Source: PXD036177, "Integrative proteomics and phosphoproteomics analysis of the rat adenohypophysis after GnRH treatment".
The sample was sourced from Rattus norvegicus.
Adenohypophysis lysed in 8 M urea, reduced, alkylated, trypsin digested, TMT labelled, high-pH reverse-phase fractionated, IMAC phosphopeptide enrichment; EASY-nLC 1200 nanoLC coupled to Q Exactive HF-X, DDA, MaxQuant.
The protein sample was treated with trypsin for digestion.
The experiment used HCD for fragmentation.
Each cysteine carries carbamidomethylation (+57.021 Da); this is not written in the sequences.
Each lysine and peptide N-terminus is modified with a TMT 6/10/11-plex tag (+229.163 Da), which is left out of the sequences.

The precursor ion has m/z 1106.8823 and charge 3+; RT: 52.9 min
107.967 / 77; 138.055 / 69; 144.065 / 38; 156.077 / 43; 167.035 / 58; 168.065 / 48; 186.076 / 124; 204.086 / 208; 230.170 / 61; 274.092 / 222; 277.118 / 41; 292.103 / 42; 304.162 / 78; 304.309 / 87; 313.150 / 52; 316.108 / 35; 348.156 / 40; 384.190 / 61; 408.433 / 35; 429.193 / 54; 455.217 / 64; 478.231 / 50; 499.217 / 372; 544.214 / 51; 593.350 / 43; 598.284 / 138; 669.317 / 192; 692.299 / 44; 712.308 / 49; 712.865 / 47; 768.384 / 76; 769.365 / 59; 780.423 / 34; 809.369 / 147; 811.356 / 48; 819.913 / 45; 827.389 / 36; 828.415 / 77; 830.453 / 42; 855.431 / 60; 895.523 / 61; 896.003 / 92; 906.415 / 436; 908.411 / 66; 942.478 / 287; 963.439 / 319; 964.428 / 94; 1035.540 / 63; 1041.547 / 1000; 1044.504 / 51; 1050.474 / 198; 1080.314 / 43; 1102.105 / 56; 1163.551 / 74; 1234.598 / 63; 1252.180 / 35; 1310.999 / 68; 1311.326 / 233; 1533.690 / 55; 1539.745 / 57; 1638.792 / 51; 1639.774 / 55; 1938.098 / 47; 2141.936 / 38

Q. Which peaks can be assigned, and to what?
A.
mz,ion
156.077,y1 +H
316.108,y2 +C
429.193,y3 +L
544.214,y4 +D
712.308,y6 +PA
809.369,y7 +P
906.415,y8 +P
963.439,y9 +G
1050.474,y10 +S
1163.551,y11 +I
1234.598,y12 +A
593.350,b3 +SYI
942.478,b6 +EGY
1041.547,b7 +V
1539.745,b12
277.118,internal-FE
313.150,internal-PSQ
348.156,internal-FEA
384.190,internal-PSQA
478.231,internal-PPPAD
499.217,internal-PSQAD
598.284,internal-PSQADV
230.170,cleaved tag

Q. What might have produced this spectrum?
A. SYIEGYVPSQADVAVFEAISGPPPADLCH - confident

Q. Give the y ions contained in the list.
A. y1, y2, y3, y4, y6, y7, y8, y9, y10, y11 and y12.

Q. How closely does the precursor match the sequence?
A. Referenced to the computed m/z of 1106.8779, the error is +4.0 ppm.

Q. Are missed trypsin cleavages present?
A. Count: 0.